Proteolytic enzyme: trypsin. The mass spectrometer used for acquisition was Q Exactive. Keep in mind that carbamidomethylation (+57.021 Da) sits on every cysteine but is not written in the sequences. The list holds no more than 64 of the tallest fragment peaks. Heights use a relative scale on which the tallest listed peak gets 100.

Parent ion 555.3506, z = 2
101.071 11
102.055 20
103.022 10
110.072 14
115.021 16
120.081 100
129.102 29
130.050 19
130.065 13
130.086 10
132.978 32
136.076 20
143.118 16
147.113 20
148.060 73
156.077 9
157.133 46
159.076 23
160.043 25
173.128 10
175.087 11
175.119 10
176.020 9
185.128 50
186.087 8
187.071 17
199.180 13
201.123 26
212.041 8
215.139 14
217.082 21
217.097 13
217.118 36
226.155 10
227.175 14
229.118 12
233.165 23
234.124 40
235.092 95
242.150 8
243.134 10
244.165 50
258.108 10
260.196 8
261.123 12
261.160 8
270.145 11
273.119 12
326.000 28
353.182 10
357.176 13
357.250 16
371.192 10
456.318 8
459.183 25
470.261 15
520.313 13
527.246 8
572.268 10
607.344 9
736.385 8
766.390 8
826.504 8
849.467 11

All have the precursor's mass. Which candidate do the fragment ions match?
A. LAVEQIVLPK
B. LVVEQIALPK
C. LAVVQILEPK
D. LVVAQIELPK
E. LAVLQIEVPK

A (LAVEQIVLPK).

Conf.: confident, 99%
Ions assigned: immonium Q 101.071 | immonium E 102.055 | y1-H2O 129.102 | y1-NH3 130.086 | y1 147.113 | a2 157.133 | b2 185.128 | y2-H2O 226.155 | y2 244.165 | y3 357.250 | y4 456.318 | y7 826.504